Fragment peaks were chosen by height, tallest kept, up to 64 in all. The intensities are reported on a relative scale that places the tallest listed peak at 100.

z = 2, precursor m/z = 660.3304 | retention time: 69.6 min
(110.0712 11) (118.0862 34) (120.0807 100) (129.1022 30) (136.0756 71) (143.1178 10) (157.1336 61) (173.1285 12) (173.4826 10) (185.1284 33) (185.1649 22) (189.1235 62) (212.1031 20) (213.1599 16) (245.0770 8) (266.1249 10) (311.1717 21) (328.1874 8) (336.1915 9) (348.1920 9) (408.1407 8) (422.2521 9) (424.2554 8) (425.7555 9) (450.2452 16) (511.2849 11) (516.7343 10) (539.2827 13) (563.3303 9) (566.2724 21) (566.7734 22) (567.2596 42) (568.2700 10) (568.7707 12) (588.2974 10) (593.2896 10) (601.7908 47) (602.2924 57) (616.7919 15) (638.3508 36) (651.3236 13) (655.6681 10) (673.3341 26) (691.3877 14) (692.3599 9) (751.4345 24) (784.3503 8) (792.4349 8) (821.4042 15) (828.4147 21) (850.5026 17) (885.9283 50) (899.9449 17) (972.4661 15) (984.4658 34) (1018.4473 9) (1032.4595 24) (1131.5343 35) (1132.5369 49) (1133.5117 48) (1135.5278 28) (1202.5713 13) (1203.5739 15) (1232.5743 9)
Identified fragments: y(1)+ +V 118.0862, y(2)+ +A 189.1235, y(3)+ +F 336.1915, y(8)+ 972.4661, y(9)+ +Y 1135.5278, y(9)++ 568.2700, b(2)+ +AL 185.1284, b(3)+ +Y 348.1920, b(6)+ +TKD 692.3599, b(7)+ +E 821.4042, b(8)+ +Y 984.4658, b(9)+ +F 1131.5343, b(9)++ 566.2724, b(10)+ +A 1202.5713, b(10)++ 601.7908, a(2)+ 157.1336, parent-H2O++ 651.3236, int. DE 245.0770, int. DEY 408.1407, immonium F 120.0807, immonium Y 136.0756, b(9)++ M+1 566.7734, y(9)++ M+1 568.7707, b(10)++ M+1 602.2924, b(10)+ M+1 1203.5739
What it could be:
1. ALYTKDEYFAV (prob. 0.99)
Elemental formula: C63H90N12O19 | Calculated monoisotopic mass: 1318.6445 Da | Error: +1.3 ppm | Matched intensity: 51% | Bond coverage: 7 of 10 | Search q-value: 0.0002 | Protein match: Insulin receptor substrate 2 (IRS2, Q9Y4H2) | Residues: 114-124 | Protein's organism: Homo sapiens | Residues whose order the peaks leave open: A1-L2, T4-D6

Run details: Source organism: Homo sapiens. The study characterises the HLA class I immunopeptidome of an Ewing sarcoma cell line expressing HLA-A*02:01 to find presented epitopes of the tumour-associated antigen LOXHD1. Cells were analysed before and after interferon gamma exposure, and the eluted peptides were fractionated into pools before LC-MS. Sample conditions: run type: fraction series; strain: SK-N-MC expressing HLA-A*02:01; material: cells; health: Ewing sarcoma; treatment: interferon gamma; dose: 100 IU/mL; time: 24 h; extract: HLA class I peptides (bb7.2 immunoprecipitation); fraction: 3. Digestion protocol: none (no protease). Peptides were fragmented with HCD and the spectra were recorded on Orbitrap Fusion.